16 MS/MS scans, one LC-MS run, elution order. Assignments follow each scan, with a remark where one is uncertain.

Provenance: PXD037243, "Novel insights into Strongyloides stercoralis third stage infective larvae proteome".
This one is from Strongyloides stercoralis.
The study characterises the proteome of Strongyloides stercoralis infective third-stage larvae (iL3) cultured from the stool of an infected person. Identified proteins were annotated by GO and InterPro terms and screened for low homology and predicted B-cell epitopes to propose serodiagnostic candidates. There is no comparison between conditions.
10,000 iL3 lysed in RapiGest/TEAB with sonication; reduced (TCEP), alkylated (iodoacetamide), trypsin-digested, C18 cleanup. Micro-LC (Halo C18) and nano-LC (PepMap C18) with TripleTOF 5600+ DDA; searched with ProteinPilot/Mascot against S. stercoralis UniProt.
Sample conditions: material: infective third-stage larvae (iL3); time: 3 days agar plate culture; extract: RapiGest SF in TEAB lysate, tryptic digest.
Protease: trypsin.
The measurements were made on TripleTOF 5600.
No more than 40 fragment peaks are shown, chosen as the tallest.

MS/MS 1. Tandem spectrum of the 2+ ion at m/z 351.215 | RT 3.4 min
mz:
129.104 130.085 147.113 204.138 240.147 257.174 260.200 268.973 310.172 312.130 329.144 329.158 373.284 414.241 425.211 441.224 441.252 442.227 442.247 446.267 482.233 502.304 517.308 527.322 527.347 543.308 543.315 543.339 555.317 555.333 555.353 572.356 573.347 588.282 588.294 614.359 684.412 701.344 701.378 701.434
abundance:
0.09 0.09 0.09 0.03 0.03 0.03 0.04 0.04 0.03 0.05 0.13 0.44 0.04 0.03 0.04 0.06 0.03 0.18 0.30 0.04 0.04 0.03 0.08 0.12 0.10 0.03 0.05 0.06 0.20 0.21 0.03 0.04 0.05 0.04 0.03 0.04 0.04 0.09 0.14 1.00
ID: SSGPIIK
Confidence in the match: 25%
Not ruled out: something unlisted (75%)
Peak identities:
555.317: b_6
442.227: b_5
329.144: b_4
527.347: y_5
130.085: y_1-NH3
129.104: y_1-H2O
147.113: y_1
260.200: y_2
373.284: y_3

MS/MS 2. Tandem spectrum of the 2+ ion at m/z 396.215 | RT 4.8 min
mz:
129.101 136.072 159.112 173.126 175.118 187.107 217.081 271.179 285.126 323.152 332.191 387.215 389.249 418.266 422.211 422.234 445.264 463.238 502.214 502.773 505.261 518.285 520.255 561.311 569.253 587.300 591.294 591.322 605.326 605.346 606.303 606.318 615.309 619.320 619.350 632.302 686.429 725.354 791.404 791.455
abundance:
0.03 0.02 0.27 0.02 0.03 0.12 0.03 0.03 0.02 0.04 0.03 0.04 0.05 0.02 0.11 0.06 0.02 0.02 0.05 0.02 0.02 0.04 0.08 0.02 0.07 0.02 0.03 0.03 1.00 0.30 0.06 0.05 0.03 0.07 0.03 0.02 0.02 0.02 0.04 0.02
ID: SVSETLR
Confidence in the match: 50%
Not ruled out: something unlisted (50%)
Peak identities:
605.326: y_5
159.112: a_2
187.107: b_2
389.249: y_3
175.118: y_1
217.081: internal SE
271.179: y_2-NH3

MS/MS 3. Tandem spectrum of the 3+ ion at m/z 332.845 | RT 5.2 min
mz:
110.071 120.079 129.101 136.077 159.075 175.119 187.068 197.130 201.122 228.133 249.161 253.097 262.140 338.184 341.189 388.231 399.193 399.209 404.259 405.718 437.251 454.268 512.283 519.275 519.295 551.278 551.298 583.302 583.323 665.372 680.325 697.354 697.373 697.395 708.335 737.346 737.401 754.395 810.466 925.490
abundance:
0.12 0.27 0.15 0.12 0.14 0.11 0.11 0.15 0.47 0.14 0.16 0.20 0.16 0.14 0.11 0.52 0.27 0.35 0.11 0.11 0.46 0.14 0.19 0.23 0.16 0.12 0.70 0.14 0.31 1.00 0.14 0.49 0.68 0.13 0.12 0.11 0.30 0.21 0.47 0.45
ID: ADINALHDK
Confidence in the match: 98%
Elemental formula: C42H69N13O15
Explained intensity: 24%
Bond coverage: 7 of 8
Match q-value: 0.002
Protein match: Major antigen (A0A0K0ES28)
Protein positions: 1209-1217
Protein's organism: Strongyloides stercoralis
Peak identities:
697.354: y_6
925.490: y_8
583.323: y_5
399.193: y_3
512.283: y_4
262.140: y_2
129.101: y_1-H2O
159.075: a_2
680.325: y_6-NH3
110.071: immonium H
187.068: b_2

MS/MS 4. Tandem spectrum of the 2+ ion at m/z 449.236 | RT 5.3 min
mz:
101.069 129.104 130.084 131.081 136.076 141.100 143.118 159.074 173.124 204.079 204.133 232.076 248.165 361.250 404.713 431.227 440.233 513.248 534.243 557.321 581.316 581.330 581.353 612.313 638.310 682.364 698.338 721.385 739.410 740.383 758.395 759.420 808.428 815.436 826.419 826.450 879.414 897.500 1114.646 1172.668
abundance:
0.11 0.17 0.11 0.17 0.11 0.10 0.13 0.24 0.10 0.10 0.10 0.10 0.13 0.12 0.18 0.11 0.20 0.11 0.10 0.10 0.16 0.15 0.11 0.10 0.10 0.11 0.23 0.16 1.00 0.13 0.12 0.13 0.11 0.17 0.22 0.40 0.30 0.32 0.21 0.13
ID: ASGTGYLTK
Confidence in the match: 85%
Not ruled out: something unlisted (15%)
Elemental formula: C39H64N10O14
Explained intensity: 46%
Bond coverage: 6 of 8
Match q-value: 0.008
Peak identities:
739.410: y_7
159.074: b_2
826.419: y_8
440.233: parent-H2O++
404.713: y_8-H2O++
129.104: y_1-H2O
131.081: a_2
721.385: y_7-H2O
581.330: y_5
248.165: y_2
361.250: y_3
130.084: y_1-NH3
682.364: y_6
136.076: immonium Y
808.428: y_8-H2O

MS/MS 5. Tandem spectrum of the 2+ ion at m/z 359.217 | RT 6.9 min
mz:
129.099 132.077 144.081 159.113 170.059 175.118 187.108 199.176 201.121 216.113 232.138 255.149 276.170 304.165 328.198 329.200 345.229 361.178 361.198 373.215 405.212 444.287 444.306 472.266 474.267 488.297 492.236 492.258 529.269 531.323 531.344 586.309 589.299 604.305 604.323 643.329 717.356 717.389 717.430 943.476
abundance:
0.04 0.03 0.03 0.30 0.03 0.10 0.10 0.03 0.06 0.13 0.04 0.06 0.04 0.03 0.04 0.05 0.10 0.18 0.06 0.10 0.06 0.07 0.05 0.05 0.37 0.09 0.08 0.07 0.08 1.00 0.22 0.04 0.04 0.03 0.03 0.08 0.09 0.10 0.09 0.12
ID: SVSVLGR
Confidence in the match: 80%
Not ruled out: something unlisted (20%)
Peak identities:
531.323: y_5
159.113: a_2
187.108: b_2
175.118: y_1
373.215: b_4
345.229: y_3
444.287: y_4
328.198: y_3-NH3
232.138: y_2

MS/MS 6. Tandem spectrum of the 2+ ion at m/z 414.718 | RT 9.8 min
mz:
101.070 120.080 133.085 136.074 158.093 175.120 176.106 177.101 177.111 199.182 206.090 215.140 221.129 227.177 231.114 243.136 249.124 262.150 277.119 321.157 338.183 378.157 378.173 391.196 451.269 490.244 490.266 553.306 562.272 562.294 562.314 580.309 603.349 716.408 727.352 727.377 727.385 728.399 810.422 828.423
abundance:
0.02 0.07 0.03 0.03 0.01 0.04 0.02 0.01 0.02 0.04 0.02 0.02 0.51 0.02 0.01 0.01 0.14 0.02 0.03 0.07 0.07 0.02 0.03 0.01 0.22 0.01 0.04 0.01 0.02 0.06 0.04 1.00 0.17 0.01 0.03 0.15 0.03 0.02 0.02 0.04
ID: unknown

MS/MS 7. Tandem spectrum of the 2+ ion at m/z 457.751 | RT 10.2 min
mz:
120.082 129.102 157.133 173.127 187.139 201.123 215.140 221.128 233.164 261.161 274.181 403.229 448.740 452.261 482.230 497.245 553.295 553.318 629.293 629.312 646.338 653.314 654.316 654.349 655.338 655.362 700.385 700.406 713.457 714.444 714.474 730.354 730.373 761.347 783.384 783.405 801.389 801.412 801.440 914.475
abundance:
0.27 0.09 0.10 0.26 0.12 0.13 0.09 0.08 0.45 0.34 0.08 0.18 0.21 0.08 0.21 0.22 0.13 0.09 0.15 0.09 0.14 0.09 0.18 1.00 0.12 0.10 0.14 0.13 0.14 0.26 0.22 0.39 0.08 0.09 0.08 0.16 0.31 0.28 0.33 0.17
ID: IFTTGFTK
Confidence in the match: 55%
Not ruled out: something unlisted (45%)
Peak identities:
654.349: y_6
233.164: a_2
261.161: b_2
801.412: y_7
120.082: immonium F
448.740: parent-H2O++
783.405: y_7-H2O
553.295: y_5
129.102: y_1-H2O

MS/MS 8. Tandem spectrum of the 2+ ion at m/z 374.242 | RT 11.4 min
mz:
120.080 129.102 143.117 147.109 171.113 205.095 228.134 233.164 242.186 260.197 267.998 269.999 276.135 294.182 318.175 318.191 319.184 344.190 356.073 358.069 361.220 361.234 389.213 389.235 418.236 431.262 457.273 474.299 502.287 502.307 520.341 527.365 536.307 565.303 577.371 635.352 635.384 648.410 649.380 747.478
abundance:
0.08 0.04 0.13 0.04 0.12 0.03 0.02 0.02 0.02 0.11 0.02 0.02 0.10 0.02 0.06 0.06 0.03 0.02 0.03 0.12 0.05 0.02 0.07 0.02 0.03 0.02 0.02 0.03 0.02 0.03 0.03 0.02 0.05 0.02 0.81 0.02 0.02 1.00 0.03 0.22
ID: VAGFLLK
Confidence in the match: 70%
Not ruled out: something unlisted (30%)
Peak identities:
648.410: y_6
577.371: y_5
747.478: parent
143.117: a_2
171.113: b_2
260.197: y_2
276.135: internal AGF
120.080: immonium F
129.102: y_1-H2O
205.095: internal GF
431.262: internal GFLL
242.186: y_2-H2O
228.134: b_3

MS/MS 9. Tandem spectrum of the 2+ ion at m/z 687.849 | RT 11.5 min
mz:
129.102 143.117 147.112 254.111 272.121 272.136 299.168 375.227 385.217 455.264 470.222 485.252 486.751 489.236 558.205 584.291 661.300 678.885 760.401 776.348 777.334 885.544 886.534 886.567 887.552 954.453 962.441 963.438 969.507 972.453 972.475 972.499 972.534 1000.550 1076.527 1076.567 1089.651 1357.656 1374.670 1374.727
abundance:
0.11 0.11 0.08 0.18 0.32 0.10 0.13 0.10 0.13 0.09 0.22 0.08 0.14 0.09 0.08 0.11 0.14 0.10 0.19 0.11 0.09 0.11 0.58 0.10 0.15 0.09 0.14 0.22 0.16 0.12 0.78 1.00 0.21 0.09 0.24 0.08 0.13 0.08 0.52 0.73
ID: TTSIPDFTSHIR
Confidence in the match: 25%
Not ruled out: something unlisted (75%)
Peak identities:
972.499: y_8
272.121: b_3-H2O
760.401: y_6
486.751: y_8++

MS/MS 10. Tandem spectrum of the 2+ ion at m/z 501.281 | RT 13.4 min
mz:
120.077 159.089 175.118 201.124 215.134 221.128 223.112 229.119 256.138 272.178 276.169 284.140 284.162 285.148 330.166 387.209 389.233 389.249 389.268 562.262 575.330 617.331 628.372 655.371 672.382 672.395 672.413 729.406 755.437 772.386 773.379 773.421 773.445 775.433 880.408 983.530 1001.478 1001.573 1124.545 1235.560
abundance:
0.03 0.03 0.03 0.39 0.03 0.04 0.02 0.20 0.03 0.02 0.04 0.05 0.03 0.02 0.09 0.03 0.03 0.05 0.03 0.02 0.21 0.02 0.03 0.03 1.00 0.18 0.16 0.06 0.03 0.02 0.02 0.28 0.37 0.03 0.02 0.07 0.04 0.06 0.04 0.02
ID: DITPWLTR
Confidence in the match: 90%
Elemental formula: C46H72N12O13
Explained intensity: 60%
Bond coverage: 6 of 7
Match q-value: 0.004
Peak identities:
672.382: y_5
201.124: a_2
773.421: y_6
575.330: y_4
229.119: b_2
330.166: b_3
389.249: y_3
284.140: internal PW
276.169: y_2
175.118: y_1

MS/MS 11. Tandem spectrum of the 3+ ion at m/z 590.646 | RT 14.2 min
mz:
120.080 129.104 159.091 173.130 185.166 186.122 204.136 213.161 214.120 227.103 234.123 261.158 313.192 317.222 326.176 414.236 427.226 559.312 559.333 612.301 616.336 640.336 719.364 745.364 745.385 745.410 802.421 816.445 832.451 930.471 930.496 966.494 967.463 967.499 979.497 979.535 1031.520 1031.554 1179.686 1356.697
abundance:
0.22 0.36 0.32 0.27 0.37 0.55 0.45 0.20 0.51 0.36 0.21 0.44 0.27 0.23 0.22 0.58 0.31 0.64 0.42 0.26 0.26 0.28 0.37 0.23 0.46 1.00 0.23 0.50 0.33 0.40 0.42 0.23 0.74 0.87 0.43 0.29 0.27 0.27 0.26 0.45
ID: no peptide assigned

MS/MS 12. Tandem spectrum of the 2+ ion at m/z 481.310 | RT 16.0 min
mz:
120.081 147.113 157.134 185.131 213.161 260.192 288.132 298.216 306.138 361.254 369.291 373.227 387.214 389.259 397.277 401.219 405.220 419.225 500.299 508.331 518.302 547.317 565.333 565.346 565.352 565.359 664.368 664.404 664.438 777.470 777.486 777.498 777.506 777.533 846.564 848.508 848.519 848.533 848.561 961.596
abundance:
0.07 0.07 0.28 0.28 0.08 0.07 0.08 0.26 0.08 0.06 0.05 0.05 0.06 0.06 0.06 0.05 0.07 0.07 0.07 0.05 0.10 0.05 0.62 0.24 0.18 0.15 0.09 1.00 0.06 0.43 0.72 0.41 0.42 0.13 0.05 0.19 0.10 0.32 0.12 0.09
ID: LALVGFTIK
Confidence in the match: 90%
Elemental formula: C47H80N10O11
Explained intensity: 49%
Bond coverage: 6 of 8
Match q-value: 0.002
Protein match: ZP domain-containing protein (A0A913HNN3)
Protein positions: 14-22
Protein's organism: Strongyloides stercoralis
Peak identities:
664.404: y_6
777.486: y_7
565.333: y_5
185.131: b_2
157.134: a_2
298.216: b_3
848.519: y_8
213.161: internal LV
147.113: y_1
260.192: y_2
120.081: immonium F
397.277: b_4
547.317: y_5-H2O

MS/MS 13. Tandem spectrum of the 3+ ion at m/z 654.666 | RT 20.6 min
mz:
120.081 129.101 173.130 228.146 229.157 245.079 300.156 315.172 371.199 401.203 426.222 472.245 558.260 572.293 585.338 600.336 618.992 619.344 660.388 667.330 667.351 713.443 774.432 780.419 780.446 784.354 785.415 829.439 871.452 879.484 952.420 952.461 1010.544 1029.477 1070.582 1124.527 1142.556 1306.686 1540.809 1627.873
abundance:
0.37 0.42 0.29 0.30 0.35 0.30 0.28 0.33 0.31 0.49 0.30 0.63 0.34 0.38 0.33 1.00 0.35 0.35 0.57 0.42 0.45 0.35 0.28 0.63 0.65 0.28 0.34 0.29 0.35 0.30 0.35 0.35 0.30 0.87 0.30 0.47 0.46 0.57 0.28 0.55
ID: YFVDQGLEMVISQSFAK
Confidence in the match: 90%
Elemental formula: C90H136N20O27S
Explained intensity: 15%
Bond coverage: 4 of 16
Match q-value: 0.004
Peak identities:
780.419: y_7
667.351: y_6
129.101: y_1-H2O
120.081: immonium F
879.484: y_8
1010.544: y_9

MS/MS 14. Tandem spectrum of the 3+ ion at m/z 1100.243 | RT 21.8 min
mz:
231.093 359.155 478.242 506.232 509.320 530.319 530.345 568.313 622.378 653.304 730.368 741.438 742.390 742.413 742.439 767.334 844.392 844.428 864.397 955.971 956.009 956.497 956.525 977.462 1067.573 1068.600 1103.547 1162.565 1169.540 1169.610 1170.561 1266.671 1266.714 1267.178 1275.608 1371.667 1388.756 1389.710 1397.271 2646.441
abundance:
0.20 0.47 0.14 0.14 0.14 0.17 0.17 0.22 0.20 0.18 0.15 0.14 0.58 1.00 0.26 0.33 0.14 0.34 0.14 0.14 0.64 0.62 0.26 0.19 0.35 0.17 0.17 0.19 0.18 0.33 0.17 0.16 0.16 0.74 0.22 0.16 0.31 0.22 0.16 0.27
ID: unassigned

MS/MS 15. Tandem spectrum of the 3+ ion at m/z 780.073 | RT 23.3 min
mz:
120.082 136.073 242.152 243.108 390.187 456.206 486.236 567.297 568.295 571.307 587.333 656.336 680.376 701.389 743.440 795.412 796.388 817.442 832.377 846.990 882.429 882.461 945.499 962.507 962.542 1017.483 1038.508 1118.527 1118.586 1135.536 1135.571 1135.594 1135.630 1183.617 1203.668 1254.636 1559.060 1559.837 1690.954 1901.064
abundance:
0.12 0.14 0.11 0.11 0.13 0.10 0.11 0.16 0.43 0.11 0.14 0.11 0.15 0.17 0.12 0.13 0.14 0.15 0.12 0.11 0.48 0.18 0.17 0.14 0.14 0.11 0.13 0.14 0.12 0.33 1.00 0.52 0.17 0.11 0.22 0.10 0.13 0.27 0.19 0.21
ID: GANFLAQFLLQPGVSDLTGSFR
Confidence in the match: 90%
Elemental formula: C107H164N28O31
Explained intensity: 48%
Bond coverage: 8 of 21
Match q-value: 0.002
Peak identities:
1135.571: y_11
882.429: y_8
568.295: y_11++
1203.668: b_11
945.499: b_9-NH3
567.297: y_5
680.376: y_6
962.507: b_9
1118.527: y_11-NH3
795.412: y_7
1038.508: y_10
120.082: immonium F
242.152: internal LQ
243.108: b_3
486.236: b_5-NH3
456.206: internal PGVSD

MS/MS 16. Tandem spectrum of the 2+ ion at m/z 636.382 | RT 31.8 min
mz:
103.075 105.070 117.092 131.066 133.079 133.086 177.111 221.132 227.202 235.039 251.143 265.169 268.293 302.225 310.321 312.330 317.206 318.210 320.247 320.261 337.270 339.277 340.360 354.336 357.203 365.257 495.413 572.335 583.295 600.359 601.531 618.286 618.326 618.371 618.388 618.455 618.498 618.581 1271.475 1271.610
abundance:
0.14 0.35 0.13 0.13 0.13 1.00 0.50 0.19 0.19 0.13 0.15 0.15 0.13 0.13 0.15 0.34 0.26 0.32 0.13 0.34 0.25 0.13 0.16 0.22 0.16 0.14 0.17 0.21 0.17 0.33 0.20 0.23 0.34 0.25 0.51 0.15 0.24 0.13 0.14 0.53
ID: unidentified